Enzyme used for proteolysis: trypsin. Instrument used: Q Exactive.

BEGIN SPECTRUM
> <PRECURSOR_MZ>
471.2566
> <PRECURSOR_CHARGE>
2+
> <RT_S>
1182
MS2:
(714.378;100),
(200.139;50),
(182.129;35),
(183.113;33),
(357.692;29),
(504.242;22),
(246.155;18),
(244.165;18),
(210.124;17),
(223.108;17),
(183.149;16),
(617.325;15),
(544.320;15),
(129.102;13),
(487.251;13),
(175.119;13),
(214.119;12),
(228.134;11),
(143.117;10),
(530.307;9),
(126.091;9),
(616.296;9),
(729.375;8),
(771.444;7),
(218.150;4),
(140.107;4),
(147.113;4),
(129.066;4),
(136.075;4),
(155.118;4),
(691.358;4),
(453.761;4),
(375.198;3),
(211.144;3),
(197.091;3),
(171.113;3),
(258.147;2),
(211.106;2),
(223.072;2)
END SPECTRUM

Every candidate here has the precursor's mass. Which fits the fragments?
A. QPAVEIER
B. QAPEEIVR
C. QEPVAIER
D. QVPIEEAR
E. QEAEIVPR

Option D: QVPIEEAR. b and y ion matches: 1 for A, 1 for B, 1 for C, 8 for D and 1 for E.

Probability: 99%
Matched peaks:
y6: 714.38
a2: 200.14
y6++: 357.69
y4: 504.24
y2: 246.16
b2-H2O: 210.12
int. PI-CO: 183.15
y5: 617.33
y1: 175.12
b2: 228.13
y3: 375.20
int. PI: 211.14
b2-NH3: 211.11